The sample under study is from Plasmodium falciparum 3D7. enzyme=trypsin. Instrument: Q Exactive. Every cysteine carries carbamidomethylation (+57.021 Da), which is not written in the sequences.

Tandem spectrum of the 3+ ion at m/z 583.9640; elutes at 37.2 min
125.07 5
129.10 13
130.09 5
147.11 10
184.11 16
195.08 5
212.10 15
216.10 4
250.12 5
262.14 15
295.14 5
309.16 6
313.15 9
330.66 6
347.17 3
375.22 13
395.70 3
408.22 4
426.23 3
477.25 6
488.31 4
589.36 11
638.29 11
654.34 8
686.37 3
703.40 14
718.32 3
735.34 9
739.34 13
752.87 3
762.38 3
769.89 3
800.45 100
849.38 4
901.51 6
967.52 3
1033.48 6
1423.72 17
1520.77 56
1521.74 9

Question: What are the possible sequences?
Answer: NPPPANSGNTPNTLLDK (99%)

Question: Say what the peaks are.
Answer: y1 = 147.11; y2 = 262.14; y3 = 375.22; y4 = 488.31; y5 = 589.36; y6 = 703.40; y7 = 800.45; y15 2+ = 769.89; b2 = 212.10; b3 = 309.16; b5 = 477.25; b8 = 735.34; b9 = 849.38; y1-H2O = 129.10; y1-NH3 = 130.09; y6-NH3 = 686.37; y14-H2O = 1423.72; y15-H2O = 1520.77; y15-NH3 = 1521.74; b2-NH3 = 195.08; b8-NH3 = 718.32; a2 = 184.11; int NT = 216.10; int NTP-H2O = 295.14; int NTP = 313.15; int PNTL = 426.23; int PNTLLD = 654.34